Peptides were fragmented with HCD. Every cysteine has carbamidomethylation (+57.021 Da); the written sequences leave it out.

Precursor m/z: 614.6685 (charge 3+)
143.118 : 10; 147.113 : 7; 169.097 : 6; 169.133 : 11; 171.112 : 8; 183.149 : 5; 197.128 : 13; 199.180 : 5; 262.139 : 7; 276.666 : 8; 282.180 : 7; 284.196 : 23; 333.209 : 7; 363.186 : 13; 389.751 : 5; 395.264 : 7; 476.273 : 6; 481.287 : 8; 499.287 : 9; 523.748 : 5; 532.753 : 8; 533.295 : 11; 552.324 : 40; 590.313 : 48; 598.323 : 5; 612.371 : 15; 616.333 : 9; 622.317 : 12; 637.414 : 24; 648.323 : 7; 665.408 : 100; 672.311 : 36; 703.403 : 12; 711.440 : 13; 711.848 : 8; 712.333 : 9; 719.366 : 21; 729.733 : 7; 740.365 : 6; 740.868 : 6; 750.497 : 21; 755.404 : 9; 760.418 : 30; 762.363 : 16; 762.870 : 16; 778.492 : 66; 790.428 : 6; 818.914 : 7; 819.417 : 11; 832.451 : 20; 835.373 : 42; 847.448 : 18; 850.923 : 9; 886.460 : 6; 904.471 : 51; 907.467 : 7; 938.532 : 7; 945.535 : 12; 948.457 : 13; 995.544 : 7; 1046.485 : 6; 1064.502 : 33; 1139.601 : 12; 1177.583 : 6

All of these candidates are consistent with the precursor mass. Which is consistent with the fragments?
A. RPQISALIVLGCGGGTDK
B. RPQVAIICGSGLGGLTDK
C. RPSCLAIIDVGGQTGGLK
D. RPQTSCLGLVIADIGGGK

The answer is B. For the b and y ions, the match counts are 3 for A, 23 for B, 1 for C and 1 for D.

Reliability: 0.99
Fragment assignments: 665.408 (b(6)); 778.492 (b(7)); 904.471 (y(10)); 590.313 (y(6)); 552.324 (b(5)); 1064.502 (y(11)); 760.418 (y(8)); 637.414 (a(6)); 284.196 (internal VAI); 750.497 (a(7)); 847.448 (y(9)); 363.186 (y(3)); 1139.601 (b(11)); 703.403 (y(7)); 533.295 (y(5)); 143.118 (internal VA-CO); 171.112 (internal VA); 481.287 (b(4)); 276.666 (b(5)(2+)); 532.753 (y(11)(2+)); 938.532 (b(8)); 333.209 (b(6)(2+)); 147.113 (y(1)); 262.139 (y(2)); 995.544 (b(9)); 1177.583 (y(12)); 886.460 (y(10)-H2O); 1046.485 (y(11)-H2O); 476.273 (y(4)); 523.748 (y(11)-H2O(2+)); 389.751 (b(7)(2+))